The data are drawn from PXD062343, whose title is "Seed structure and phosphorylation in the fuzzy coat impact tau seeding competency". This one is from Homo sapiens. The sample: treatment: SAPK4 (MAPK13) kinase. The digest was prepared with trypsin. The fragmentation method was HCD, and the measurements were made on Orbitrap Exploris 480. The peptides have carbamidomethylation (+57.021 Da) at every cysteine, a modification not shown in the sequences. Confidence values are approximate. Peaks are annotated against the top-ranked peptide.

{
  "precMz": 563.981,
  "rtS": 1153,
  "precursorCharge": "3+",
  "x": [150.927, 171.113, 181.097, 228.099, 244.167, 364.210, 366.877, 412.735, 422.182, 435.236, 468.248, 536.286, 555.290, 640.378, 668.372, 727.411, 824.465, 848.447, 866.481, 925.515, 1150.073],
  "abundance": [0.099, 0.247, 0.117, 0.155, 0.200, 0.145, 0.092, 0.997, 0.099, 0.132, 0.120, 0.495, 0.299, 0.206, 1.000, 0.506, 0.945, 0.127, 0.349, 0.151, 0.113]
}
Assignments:
244.167  y2
727.411  y6
364.210  y6²⁺
824.465  y7
412.735  y7²⁺
925.515  y8
555.290  b5
668.372  b6
866.481  b8
640.378  a6
Sequence: [+26.0157]-SRTPSLPTPPTREPK [fairly high]
Matched intensity: 73%
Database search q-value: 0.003
Taxon: Homo sapiens
Precursor neutral mass: 1688.921 Da